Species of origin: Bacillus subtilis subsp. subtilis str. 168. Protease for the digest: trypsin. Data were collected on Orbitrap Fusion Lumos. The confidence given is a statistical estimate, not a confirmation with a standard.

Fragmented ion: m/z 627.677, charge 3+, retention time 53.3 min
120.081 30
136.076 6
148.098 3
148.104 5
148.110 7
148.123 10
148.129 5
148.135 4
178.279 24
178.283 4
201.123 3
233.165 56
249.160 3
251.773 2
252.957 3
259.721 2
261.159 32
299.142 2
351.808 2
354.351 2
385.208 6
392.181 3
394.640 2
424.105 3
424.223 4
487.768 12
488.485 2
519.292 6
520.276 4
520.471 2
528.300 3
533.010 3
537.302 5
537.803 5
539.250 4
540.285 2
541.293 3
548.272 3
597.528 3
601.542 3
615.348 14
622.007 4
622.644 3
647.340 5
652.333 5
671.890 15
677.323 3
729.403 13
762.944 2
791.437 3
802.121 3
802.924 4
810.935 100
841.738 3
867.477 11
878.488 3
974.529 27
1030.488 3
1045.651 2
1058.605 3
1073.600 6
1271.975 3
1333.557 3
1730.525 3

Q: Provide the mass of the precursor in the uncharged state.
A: By the relation M = (m/z − 1.00728) × 3, M is 1880.009 Da.

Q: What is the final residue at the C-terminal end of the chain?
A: Lysine, written K.

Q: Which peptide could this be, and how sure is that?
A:
1) FLYDIGVVPTKEPFQK	99%

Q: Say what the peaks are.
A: 810.935 y_14++, 233.165 a_2+, 261.159 b_2+, 120.081 immonium F, 974.529 y_8+, 671.890 y_12++, 615.348 y_11++, 729.403 y_13++, 487.768 y_8++, 867.477 y_15++, 519.292 y_4+, 136.076 immonium Y, 1073.600 y_9+, 385.208 int. DIGV, 537.803 y_9++ isotope, 652.333 b_5+, 537.302 y_9++, 424.223 b_3+, 539.250 b_4+, 392.181 int. LYD, 528.300 y_9-H2O++